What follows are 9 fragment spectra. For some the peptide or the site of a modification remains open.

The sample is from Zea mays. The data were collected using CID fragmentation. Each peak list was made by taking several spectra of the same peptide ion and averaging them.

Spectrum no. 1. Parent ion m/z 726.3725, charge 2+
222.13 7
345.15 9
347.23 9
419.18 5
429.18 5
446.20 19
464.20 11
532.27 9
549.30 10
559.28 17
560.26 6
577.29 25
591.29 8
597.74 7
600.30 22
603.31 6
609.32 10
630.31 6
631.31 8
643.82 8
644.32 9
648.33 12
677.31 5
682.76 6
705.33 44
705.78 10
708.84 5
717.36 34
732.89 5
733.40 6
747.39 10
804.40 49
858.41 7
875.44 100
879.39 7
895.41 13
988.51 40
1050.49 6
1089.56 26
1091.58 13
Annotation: {"347.23": "y3", "591.29": "y5", "705.33": "y6", "804.40": "y7", "875.44": "y8", "988.51": "y9", "1089.56": "y10", "609.32": "y11^2+", "464.20": "b4", "577.29": "b5", "648.33": "b6", "747.39": "b7", "858.41": "y8-17", "600.30": "y11-18^2+", "643.82": "y12-18^2+", "644.32": "y12-17^2+", "446.20": "b4-18", "559.28": "b5-18", "560.26": "b5-17", "630.31": "b6-18", "549.30": "a5", "717.36": "parent-18^2+"}
Peptide call: FSQTLAVNDETVK [confident]
Intensity explained: 78%

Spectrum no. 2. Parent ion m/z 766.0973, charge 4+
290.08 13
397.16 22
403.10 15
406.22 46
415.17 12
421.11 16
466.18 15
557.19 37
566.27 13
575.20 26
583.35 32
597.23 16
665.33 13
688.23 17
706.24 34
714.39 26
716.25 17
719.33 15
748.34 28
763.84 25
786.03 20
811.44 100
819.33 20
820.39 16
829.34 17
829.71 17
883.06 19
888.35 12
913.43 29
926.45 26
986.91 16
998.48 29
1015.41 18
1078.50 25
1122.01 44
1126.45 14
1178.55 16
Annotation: {"583.35": "y5", "714.39": "y6", "811.44": "y7", "406.22": "y7^2+", "926.45": "y8", "763.84": "y13^2+", "820.39": "y14^2+", "913.43": "y15^2+", "998.48": "y17^2+", "1078.50": "y18^2+", "719.33": "y18^3+", "1122.01": "y19^2+", "748.34": "y19^3+", "1178.55": "y20^2+", "786.03": "y20^3+", "829.71": "y21^3+", "883.06": "y22^3+", "415.17": "b4", "575.20": "b5", "706.24": "b6", "819.33": "b7", "986.91": "b17^2+", "397.16": "b4-18", "557.19": "b5-18", "688.23": "b6-18", "888.35": "b8-18", "290.08": "internal EC(cam)", "403.10": "internal EC(cam)M-18", "421.11": "internal EC(cam)M", "566.27": "internal PMTHV", "665.33": "internal PMTHVV"}
Peptide call: EGVEC(cam)MLSC(cam)GLWLHNADYDPMTHVVK [confident]
Intensity explained: 89%

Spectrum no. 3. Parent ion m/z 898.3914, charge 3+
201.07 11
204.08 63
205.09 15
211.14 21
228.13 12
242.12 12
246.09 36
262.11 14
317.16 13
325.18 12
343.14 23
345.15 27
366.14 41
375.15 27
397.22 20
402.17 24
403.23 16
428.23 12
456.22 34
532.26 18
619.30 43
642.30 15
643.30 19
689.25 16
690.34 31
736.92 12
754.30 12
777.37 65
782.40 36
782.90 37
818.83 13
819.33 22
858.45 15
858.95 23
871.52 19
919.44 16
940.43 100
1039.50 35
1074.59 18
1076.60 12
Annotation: {"403.23": "y3", "532.26": "y4", "619.30": "y5", "690.34": "y6", "777.37": "y7", "940.43": "y8", "1039.50": "y9", "205.09": "b2", "262.11": "b3", "345.15": "b4-18", "689.25": "b7-17", "375.15": "internal SASE"}
Peptide call: GFGTNDNGDDIGFNTEVYSASEIDR [fairly confident]
Intensity explained: 40%

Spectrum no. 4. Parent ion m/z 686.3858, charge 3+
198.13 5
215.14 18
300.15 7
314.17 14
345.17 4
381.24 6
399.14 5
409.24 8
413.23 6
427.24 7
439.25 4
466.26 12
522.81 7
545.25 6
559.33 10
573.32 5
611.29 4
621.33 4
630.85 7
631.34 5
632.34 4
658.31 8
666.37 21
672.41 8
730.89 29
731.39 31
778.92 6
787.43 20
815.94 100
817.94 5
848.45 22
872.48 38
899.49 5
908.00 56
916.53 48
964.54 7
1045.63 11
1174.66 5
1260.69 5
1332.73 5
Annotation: {"559.33": "y4", "672.41": "y5", "916.53": "y7", "522.81": "y8^2+", "1260.69": "y10", "630.85": "y10^2+", "666.37": "y11^2+", "730.89": "y12^2+", "787.43": "y13^2+", "815.94": "y14^2+", "872.48": "y15^2+", "908.00": "y16^2+", "964.54": "y17^2+", "314.17": "b3", "427.24": "b4", "899.49": "y7-17", "778.92": "y13-17^2+", "409.24": "b4-18", "466.26": "b5-18", "215.14": "a2", "300.15": "internal GLE", "345.17": "internal SEK", "413.23": "internal LGLE", "631.34": "y10^2+ 13C", "731.39": "y12^2+ 13C"}
Peptide call: ELALGLEASEKPFLWVVR [confident]
Intensity explained: 83%

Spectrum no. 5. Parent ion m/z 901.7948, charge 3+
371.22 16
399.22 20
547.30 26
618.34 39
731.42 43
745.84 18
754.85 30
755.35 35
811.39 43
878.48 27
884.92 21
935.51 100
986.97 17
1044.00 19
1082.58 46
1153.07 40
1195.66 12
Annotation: {"547.30": "y5", "618.34": "y6", "731.42": "y7", "878.48": "y8", "935.51": "y9", "1082.58": "y10", "1195.66": "y11", "1153.07": "y22^2+", "399.22": "b4", "754.85": "b15^2+", "811.39": "b16^2+", "884.92": "b17^2+", "986.97": "b19^2+", "745.84": "b15-18^2+", "371.22": "a4", "755.35": "b15^2+ 13C"}
Peptide call: EVGIPPHLMSGSSSELFGFIASELAK [fairly confident]
Intensity explained: 97%

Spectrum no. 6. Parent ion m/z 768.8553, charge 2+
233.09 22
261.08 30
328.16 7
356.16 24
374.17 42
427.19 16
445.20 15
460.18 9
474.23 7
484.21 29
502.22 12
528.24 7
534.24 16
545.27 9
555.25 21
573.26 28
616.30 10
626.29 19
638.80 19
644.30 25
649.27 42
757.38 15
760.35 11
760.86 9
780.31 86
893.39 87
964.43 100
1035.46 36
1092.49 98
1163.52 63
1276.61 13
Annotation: {"534.24": "y4", "649.27": "y5", "780.31": "y6", "893.39": "y7", "964.43": "y8", "1035.46": "y9", "1092.49": "y10", "1163.52": "y11", "1276.61": "y12", "638.80": "y12^2+", "261.08": "b2", "374.17": "b3", "445.20": "b4", "502.22": "b5", "573.26": "b6", "644.30": "b7", "757.38": "b8", "356.16": "b3-18", "427.19": "b4-18", "484.21": "b5-18", "555.25": "b6-18", "626.29": "b7-18", "233.09": "a2", "474.23": "a5", "545.27": "a6", "616.30": "a7"}
Peptide call: EMLAGAALMDEETR [confident]
Intensity explained: 95%

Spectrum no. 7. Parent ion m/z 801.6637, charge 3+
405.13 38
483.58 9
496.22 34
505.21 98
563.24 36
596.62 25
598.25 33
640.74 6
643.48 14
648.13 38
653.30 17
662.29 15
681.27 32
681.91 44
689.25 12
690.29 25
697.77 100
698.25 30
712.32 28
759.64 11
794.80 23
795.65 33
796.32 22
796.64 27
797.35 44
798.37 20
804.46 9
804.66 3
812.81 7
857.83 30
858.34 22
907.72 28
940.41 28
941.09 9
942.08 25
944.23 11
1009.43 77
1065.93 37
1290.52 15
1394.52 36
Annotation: {"797.35": "y7", "1009.43": "y9", "505.21": "y9^2+", "598.25": "y11^2+", "690.29": "b6", "1394.52": "b12", "697.77": "b12^2+", "496.22": "y9-18^2+", "794.80": "b14-18^2+", "662.29": "a6", "795.65": "parent-18^3+", "798.37": "y7 13C"}
Peptide call: ESGMVWHHDEADPDFGSC(cam)QAK [tentative]

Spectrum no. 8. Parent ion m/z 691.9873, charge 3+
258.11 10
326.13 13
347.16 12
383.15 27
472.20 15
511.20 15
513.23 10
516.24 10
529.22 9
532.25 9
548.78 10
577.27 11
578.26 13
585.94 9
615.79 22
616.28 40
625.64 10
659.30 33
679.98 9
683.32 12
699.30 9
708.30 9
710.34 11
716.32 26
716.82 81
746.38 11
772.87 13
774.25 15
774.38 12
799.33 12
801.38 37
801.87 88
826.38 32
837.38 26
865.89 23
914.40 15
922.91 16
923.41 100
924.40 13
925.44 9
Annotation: {"347.16": "y3", "826.38": "y7", "925.44": "y8", "615.79": "y11^2+", "659.30": "y12^2+", "716.82": "y13^2+", "801.87": "y15^2+", "837.38": "y16^2+", "865.89": "y17^2+", "923.41": "y18^2+", "472.20": "b5", "529.22": "b6", "708.30": "y13-17^2+", "914.40": "y18-18^2+", "326.13": "b3-18", "383.15": "b4-18", "511.20": "b6-18"}
Peptide call: EVN(deam)GAGIN(deam)SSFAVHQDVDGR [confident]
Intensity explained: 62%

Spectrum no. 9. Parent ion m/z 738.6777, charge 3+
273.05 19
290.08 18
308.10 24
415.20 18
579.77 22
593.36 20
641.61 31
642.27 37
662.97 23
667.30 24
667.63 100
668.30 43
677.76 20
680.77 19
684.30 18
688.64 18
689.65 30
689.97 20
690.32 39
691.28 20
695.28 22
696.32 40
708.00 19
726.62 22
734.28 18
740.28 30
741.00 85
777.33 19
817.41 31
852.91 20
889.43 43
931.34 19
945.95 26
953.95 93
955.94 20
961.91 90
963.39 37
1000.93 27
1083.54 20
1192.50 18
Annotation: {"817.41": "y13^2+", "889.43": "y15^2+", "953.95": "y16^2+", "689.65": "y17^3+", "308.10": "b2", "290.08": "b2-18", "689.97": "y17^3+ 13C", "690.32": "y17^3+ 13C2"}
Peptide call: FC(cam)EGSASQHKPSLNYWFR [tentative]